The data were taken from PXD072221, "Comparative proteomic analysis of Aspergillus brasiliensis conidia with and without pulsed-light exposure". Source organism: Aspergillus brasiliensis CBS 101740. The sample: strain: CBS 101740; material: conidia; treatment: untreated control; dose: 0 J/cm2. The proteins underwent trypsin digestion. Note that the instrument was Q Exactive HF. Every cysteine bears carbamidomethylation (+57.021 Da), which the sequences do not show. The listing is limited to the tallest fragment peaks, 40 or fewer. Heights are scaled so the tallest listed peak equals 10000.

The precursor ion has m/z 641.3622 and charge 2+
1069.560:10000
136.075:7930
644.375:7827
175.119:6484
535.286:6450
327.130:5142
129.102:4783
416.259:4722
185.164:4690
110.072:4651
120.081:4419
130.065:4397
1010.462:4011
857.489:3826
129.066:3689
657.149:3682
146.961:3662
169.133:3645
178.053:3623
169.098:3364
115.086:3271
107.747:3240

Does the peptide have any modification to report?
No modification to report.

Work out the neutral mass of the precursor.
The m/z less the proton mass (1.00728), all multiplied by 2, is 1280.710 Da.

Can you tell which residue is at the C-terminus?
The residue is arginine (R).

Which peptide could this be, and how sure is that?
IVPDNVLDIQR
Probability correct: 99%

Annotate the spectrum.
1069.560 (y9), 644.375 (y5), 175.119 (y1), 535.286 (y9(2+)), 327.130 (int(PDN)), 416.259 (y3), 185.164 (a2), 857.489 (y7)